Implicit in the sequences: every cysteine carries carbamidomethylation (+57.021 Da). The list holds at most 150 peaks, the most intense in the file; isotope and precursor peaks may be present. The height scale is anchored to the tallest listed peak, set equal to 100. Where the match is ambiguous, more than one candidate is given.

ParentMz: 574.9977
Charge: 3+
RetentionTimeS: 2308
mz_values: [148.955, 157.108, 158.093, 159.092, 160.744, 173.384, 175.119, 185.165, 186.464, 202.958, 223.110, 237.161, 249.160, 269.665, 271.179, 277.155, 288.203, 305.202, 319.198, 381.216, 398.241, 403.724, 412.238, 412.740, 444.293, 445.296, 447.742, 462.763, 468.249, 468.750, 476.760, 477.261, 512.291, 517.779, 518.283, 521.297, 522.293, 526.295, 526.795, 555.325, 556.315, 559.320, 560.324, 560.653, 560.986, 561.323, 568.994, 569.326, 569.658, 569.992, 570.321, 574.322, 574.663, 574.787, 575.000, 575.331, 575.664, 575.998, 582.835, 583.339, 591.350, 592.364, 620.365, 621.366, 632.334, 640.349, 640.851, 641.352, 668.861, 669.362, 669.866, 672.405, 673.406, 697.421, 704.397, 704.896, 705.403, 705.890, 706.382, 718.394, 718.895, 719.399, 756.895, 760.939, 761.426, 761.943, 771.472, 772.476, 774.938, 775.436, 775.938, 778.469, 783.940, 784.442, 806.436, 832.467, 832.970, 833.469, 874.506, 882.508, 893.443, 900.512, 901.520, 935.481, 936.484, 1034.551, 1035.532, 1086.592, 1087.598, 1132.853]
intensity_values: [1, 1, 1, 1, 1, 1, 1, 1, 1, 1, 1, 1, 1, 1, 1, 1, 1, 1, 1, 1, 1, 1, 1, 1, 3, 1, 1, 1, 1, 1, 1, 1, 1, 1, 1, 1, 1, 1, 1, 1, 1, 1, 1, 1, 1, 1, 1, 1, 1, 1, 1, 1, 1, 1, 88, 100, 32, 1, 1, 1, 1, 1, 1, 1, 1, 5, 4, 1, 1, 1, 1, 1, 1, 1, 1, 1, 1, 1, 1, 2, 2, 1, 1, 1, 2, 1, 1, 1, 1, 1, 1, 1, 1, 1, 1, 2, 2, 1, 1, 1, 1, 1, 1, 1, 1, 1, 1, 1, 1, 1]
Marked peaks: y1 +R at 175.119, y2 +I at 288.203, y4 +GV at 444.293, y5 +D at 559.320, y6 +L at 672.405, y7 +V at 771.472, y8 +E at 900.512, y9 +W at 1086.592, y12²⁺ +PQV at 705.890, y13²⁺ +R at 783.940, b2²⁺ +RR at 157.108, b4²⁺ +PQ at 269.665, b5²⁺ +V at 319.198, b6²⁺ +W at 412.238, b7²⁺ +E at 476.760, b8²⁺ +V at 526.295, b9²⁺ +L at 582.835, b10²⁺ +D at 640.349, b11²⁺ +G at 668.861, b12²⁺ +V at 718.394, b13²⁺ +I at 774.938, y1-NH3 at 158.093, y2-NH3 at 271.179, y8-H2O at 882.508, b4-NH3 at 521.297, b5-NH3 at 620.365, b6-NH3 at 806.436, b6-NH3²⁺ at 403.724, b7-NH3 at 935.481, b7-NH3²⁺ at 468.249, b8-NH3 at 1034.551, b8-NH3²⁺ at 517.779, precursor-H2O³⁺ at 568.994, precursor-NH3³⁺ at 569.326, precursor³⁺ at 575.000, imm. W at 159.092, b6²⁺ iso1 at 412.740, y4 iso1 at 445.296, b7-NH3²⁺ iso1 at 468.750, b7²⁺ iso1 at 477.261, b8-NH3²⁺ iso1 at 518.283, b8²⁺ iso1 at 526.795, y5 iso1 at 560.324, y5 iso2 at 561.323, precursor-NH3³⁺ iso1 at 569.658, precursor-NH3³⁺ iso2 at 569.992, precursor-NH3³⁺ iso3 at 570.321, precursor³⁺ iso1 at 575.331, precursor³⁺ iso2 at 575.664, precursor³⁺ iso3 at 575.998, b9²⁺ iso1 at 583.339, b5-NH3 iso1 at 621.366, b10²⁺ iso1 at 640.851, b10²⁺ iso2 at 641.352, b11²⁺ iso1 at 669.362, b11²⁺ iso2 at 669.866, y6 iso1 at 673.406, b12²⁺ iso1 at 718.895, b12²⁺ iso2 at 719.399, y7 iso1 at 772.476, b13²⁺ iso1 at 775.436, b13²⁺ iso2 at 775.938, y8 iso1 at 901.520, b7-NH3 iso1 at 936.484, y9 iso1 at 1087.598
Interpretation: RRPQVWEVLDGVIR, secure, 99%
Modified residues: none
Formula: C77H127N25O20
Calculated monoisotopic mass: 1721.9689 Da
Precursor error: +1.4 ppm
Explained intensity: 94%
Backbone bonds with an ion: 12 of 13
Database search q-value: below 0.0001
From protein: DNA-directed RNA polymerase subunit beta' (rpoC, A0A0D8FX28)
Precursor neutral mass: 1721.971 Da
Order not shown by the fragments: P3-Q4

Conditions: The sample comes from Ferrimicrobium acidiphilum DSM 19497. Recorded for this sample: strain: DSM 19497; material: cells. The digest was prepared with trypsin. MS2 spectra: HCD, acquired on Orbitrap Fusion.